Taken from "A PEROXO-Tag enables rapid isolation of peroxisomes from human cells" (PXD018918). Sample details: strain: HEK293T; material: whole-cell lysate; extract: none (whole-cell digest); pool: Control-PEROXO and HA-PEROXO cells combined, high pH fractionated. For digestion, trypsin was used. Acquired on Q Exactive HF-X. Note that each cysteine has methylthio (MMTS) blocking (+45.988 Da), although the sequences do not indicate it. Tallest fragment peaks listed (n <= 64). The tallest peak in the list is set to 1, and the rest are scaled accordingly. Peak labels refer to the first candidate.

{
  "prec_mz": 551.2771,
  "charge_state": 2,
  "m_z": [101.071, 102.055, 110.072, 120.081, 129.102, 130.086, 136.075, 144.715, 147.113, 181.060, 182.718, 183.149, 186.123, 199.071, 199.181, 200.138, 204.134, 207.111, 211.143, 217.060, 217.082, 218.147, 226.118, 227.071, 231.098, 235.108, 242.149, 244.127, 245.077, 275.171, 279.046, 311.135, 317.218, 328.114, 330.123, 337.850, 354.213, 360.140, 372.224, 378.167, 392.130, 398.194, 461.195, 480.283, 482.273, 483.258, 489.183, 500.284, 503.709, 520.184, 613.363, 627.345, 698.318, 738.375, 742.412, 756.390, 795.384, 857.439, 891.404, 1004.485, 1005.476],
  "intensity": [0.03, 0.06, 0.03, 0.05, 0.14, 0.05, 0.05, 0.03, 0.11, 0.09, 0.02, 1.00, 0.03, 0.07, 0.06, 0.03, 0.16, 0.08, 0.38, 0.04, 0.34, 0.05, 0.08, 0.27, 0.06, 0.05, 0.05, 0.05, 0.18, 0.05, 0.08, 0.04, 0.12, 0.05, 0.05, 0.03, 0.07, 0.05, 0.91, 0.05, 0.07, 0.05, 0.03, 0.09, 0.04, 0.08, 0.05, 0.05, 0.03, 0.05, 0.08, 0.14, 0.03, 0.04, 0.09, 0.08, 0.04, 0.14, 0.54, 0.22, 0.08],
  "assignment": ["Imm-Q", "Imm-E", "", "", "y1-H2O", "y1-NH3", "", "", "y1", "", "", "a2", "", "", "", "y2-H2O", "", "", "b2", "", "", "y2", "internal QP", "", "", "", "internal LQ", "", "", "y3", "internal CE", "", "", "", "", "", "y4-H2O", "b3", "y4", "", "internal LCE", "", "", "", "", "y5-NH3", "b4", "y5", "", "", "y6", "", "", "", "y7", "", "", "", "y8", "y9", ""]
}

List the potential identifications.
PLCELQPGAK, probability 99%

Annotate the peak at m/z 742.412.
The ion y7 gives the peak at m/z 742.412; it corresponds to the last 7 residues (ELQPGAK), charge 1+.

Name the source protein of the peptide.
Bifunctional glutamate/proline--tRNA ligase (EPRS1, P07814), residues 1485 to 1494.

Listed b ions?
b2, b3 and b4.